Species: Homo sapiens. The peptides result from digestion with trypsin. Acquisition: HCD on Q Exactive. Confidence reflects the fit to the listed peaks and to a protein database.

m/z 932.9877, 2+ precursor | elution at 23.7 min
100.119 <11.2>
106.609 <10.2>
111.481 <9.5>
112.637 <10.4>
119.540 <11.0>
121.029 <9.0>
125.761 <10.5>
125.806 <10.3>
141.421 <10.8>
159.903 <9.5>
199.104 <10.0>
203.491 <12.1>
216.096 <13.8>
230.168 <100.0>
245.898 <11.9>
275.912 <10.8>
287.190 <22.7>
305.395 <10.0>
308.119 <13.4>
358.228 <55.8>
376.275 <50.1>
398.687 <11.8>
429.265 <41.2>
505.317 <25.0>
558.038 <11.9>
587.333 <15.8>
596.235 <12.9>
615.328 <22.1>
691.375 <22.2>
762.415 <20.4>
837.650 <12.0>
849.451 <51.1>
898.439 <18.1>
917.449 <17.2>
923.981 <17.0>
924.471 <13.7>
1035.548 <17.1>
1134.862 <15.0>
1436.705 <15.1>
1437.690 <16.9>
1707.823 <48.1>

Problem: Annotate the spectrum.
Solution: [(376.275, "y1"), (505.317, "y2"), (691.375, "y4"), (762.415, "y5"), (849.451, "y6"), (1035.548, "y8"), (1436.705, "y12"), (287.190, "b1"), (358.228, "b2"), (429.265, "b3"), (615.328, "b5"), (917.449, "b8"), (587.333, "a5"), (923.981, "prec-H2O^2+"), (924.471, "prec-NH3^2+"), (216.096, "internal-NT"), (230.168, "tag ion")]

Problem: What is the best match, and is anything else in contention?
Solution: (+229.16)-GAAGENTSVSAGEEK(+229.16)
ID confidence: 99%

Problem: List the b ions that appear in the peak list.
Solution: b1, b2, b3, b5 and b8.

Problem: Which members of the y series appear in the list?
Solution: y1, y2, y4, y5, y6, y8 and y12.

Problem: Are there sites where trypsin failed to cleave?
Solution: Zero.

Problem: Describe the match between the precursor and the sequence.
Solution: The error is +1.5 ppm, given a calculated m/z of 932.9863.